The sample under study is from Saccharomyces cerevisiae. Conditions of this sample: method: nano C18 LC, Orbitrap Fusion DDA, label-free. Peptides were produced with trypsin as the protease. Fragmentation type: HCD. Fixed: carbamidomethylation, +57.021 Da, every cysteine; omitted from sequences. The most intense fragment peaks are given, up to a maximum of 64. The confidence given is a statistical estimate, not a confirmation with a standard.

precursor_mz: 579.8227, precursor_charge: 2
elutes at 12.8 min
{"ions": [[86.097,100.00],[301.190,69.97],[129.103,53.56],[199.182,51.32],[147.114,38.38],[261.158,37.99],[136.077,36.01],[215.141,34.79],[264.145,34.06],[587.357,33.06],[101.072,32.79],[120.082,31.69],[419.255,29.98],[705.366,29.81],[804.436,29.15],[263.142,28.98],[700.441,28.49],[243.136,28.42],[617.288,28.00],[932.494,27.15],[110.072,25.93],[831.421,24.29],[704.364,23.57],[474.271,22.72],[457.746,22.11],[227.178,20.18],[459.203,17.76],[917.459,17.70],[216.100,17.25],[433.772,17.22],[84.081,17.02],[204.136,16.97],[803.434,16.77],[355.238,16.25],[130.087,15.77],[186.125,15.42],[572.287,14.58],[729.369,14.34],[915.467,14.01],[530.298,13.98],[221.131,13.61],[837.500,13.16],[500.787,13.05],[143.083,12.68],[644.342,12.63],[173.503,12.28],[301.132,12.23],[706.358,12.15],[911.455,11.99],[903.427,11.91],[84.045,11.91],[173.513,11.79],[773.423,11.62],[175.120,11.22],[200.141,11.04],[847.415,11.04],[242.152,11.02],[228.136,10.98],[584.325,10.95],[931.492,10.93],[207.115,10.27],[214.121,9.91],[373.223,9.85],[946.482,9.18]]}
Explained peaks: 147.114 y1 | 204.136 y2 | 261.158 y3 | 474.271 y6 | 587.357 y7 | 700.441 y8 | 837.500 y9 | 419.255 y9²⁺ | 500.787 y10²⁺ | 459.203 b4 | 572.287 b5 | 129.103 y1-H2O | 130.087 y1-NH3 | 186.125 y2-H2O | 214.121 int GGV | 228.136 int IGG | 84.081 immonium K-NH3 | 86.097 immonium L/I | 110.072 immonium H | 136.077 immonium Y
Proposed peptide: SAYHLIGGVGGK
Confidence in the match: firm
Modifications: none; Precursor error: +10.0 ppm; Intensity explained: 39%; Protein match: Protein transport protein SEC24 (SEC24, P40482); Protein positions: 430-441; Protein's organism: Saccharomyces cerevisiae; Residues whose order the peaks leave open: S1-A2, G7-V9
Likely co-fragmented peptide: LLQVSQVENK (2+, m/z 579.34): 227.178 b2 | 355.238 b3 | 704.364 y6 | 803.434 y7 | 931.492 y8